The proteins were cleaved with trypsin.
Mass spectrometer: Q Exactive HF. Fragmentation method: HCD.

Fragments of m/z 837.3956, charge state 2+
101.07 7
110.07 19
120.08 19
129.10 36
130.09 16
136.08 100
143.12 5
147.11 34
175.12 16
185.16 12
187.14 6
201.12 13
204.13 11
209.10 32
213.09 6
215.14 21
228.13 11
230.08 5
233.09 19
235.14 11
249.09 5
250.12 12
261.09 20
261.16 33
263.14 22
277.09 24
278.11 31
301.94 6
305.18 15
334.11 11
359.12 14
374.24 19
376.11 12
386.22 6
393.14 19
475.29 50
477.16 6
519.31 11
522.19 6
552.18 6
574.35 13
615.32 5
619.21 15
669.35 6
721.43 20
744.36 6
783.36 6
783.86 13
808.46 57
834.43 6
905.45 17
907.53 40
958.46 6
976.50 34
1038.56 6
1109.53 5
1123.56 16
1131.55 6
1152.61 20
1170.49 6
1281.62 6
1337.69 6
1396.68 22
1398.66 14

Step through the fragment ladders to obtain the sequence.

From precursor m/z 837.3956 and charge 2+, the neutral mass comes to 1672.777 Da.

Series: y; read from: C-terminus; start: water plus a proton (19.018):
y1 147.11: +128.09 = K
y2 261.16: +114.05 = N
y3 374.24: +113.08 = L/I
y4 475.29: +101.05 = T
y5 574.35: +99.06 = V
y6 721.43: +147.08 = F
y7 808.46: +87.03 = S
y8 907.53: +99.07 = V
y9 1038.56: +131.03 = M
y10 1152.61: +114.05 = N
y12 1396.68: +244.07 = possibly D + E, or M(+15.99) + P
End of the y ladder to MH+: 277.10 = possibly N + Y

b series, N-terminal end first, starting from the mass of a proton (1.007):
b2 278.11: +277.10 = possibly N + Y
b3 393.14: +115.03 = D
b4 522.19: +129.05 = E

From these steps alone: (277.10 Da)DENMVSFVTLNK. L stands for leucine or isoleucine, which have the same mass.

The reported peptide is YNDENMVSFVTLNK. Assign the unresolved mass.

277.10 Da is YN, whose residues add up to 277.106.
Total: 1672.777 Da calculated, 1672.777 Da from the precursor.

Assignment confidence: secure
Peaks accounted for:
Imm-Y	136.08
y7	808.46
y4	475.29
y8	907.53
y1-18	129.10
y1	147.11
y2	261.16
b2	278.11
y12	1396.68
internal TL	215.14
b2-17	261.09
y6	721.43
y10	1152.61
b3	393.14
y3	374.24
Imm-F	120.08
y1-17	130.09
b5-17	619.21
internal NDE	359.12
y5	574.35
internal VT	201.12
b3-17	376.11
a2	250.12
internal LN	228.13
y9	1038.56
internal TL-28	187.14
b4	522.19
internal ND	230.08